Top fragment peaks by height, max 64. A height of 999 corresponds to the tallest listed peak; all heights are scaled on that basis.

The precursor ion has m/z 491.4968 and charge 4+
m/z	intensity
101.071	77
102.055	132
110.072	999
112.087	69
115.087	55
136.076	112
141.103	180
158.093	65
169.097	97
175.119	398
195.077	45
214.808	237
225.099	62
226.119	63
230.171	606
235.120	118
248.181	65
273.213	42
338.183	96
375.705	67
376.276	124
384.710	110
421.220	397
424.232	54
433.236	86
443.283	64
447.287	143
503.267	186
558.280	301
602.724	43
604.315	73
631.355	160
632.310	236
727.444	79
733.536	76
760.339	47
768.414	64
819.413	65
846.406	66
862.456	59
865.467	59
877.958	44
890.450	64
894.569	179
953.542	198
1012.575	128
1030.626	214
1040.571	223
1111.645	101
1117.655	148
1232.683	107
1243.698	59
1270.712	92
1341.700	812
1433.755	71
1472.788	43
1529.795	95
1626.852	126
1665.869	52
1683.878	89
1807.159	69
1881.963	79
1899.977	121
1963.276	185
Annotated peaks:
ion	m/z
imm. Q	101.071
imm. E	102.055
imm. H	110.072
imm. R-NH3	112.087
imm. Y	136.076
y1-NH3	158.093
y1	175.119
intact tag	230.171
y2	338.183
y3-CH4SO	421.220
b2	443.283
y4-CH4SO	558.280
b4	727.444
y6-CH4SO	760.339
b6	953.542
a7	1012.575
b7	1040.571
b10	1341.700
Best candidate: [+229.1629]-NVQRPESVSDHM[+15.9949]YR, 0.99
Theoretical neutral mass: 1961.9580 Da
Share of listed intensity explained: 51%
Bonds covered: 7 of 13
Taxon: Homo sapiens
Neutral mass: 1961.958 Da

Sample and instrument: The material is from Homo sapiens. Conditions of this sample: strain: iPSC line with NKX2-1 GFP and SFTPC tdTomato reporters; material: iPSC-derived alveolar epithelial type 2 cells; genotype: doxycycline-inducible KRAS G12D in AAVS1; extract: whole proteome; tmt mix: doxycycline vs vehicle. The peptides come from proteins digested with trypsin. Acquired on Q Exactive HF-X. The software merged each recognised isotope cluster into one peak at charge 1.